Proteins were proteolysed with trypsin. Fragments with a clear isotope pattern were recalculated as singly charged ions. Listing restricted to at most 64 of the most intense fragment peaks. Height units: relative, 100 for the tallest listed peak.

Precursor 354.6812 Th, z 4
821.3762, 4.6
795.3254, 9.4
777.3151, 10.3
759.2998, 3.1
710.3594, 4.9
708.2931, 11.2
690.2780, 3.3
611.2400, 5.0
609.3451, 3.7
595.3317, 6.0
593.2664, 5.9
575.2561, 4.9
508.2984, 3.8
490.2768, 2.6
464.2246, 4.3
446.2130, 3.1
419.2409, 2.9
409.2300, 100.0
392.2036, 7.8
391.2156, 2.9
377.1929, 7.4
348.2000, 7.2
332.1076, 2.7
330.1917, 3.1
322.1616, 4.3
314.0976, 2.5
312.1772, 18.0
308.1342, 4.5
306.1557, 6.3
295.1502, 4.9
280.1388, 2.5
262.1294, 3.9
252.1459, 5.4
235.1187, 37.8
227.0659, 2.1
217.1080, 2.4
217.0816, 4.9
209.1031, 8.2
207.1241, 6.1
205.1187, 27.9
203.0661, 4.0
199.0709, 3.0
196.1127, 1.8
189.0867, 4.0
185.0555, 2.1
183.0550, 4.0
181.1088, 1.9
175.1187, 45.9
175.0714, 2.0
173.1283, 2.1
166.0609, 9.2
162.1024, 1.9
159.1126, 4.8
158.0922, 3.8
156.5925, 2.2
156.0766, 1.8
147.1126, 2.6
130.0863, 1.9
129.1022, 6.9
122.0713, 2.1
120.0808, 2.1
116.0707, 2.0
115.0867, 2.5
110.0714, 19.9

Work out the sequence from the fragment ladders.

The precursor's neutral mass is 1414.696 Da, given m/z 354.6812 and charge 4+.

y fragments, read from the C-terminus, starting with one water and one proton (19.018):
y1 175.1187: +156.1009 = R
y2 312.1772: +137.0585 = H
y3 409.2300: +97.0528 = P
y4 508.2984: +99.0684 = V
y5 595.3317: +87.0333 = S
y6 710.3594: +115.0277 = D
Step from the last y ion to MH+: 705.34 = an unread stretch

b series, reading in from the N-terminus, initial value a proton (1.007):
b(n) 348.2000: +347.1927 = an unread stretch
b(n) 419.2409: +71.0409 = A
b(n) 490.2768: +71.0359 = A
b(n) 821.3762: +331.0994 = an unread stretch

From b 490.2768, y 710.3594 and the neutral mass: 216.07 = a gap consistent with D + T, or E + S

Sequence with mass gaps: <347.1927>AA<216.07>DSVPHR.

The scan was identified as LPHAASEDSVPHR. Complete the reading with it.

347.1927: LPH, 347.196 by calculation
216.07: SE, 216.075 by calculation
Peptide mass: 1414.695 Da (calculated).

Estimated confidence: 99%
Peaks accounted for: 110.0714 (H immonium); 156.5925 (y2^2+); 158.0922 (y1-NH3); 175.0714 (internal DS-CO); 175.1187 (y1); 181.1088 (internal HA-CO); 185.0555 (internal DS-H2O); 189.0867 (internal SE-CO); 199.0709 (internal SE-H2O); 203.0661 (internal DS); 205.1187 (y3^2+); 207.1241 (internal PH-CO); 209.1031 (internal HA); 217.0816 (internal SE); 235.1187 (internal PH); 280.1388 (internal HAA); 295.1502 (y2-NH3); 306.1557 (internal PHA); 312.1772 (y2); 314.0976 (internal SED-H2O); 330.1917 (b3-H2O); 332.1076 (internal SED); 348.2000 (b3); 377.1929 (internal PHAA); 392.2036 (y3-NH3); 409.2300 (y3); 419.2409 (b4); 464.2246 (internal PHAAS); 490.2768 (b5); 508.2984 (y4); 593.2664 (internal PHAASE); 595.3317 (y5); 710.3594 (y6); 821.3762 (b8)